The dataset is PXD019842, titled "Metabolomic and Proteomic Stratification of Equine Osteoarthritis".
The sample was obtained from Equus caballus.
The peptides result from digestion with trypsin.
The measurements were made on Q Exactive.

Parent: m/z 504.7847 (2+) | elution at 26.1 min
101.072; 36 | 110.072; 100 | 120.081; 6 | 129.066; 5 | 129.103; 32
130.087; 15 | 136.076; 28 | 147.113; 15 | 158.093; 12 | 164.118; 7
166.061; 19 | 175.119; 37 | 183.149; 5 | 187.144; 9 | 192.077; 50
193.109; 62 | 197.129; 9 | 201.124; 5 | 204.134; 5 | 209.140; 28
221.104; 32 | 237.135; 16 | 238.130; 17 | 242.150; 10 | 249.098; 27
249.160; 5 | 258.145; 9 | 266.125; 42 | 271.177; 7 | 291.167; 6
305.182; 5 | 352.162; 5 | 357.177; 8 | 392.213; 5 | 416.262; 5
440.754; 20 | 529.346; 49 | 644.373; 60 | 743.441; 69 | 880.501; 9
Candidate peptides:
* (+57.02)-AHVDIQLR (prob. 85%)
PTMs: carbamidomethylation on the N-terminus
Precursor error: +3.6 ppm
Matched intensity: 60%
Protein: Thiol proteinase inhibitor (KNG1, A0A5F5PUE2)
Order not shown by the fragments: Q6-L7
Fragment ions: [(101.072, "a_1"), (110.072, "immonium H"), (129.066, "b_1"), (158.093, "y_1-NH3"), (175.119, "y_1"), (209.140, "internal HV-CO"), (237.135, "internal HV"), (238.130, "a_2"), (242.150, "internal IQ"), (266.125, "b_2"), (271.177, "y_2-NH3"), (352.162, "internal HVD"), (357.177, "internal DIQ"), (416.262, "y_3"), (440.754, "y_7²⁺"), (529.346, "y_4"), (644.373, "y_5"), (743.441, "y_6"), (880.501, "y_7")]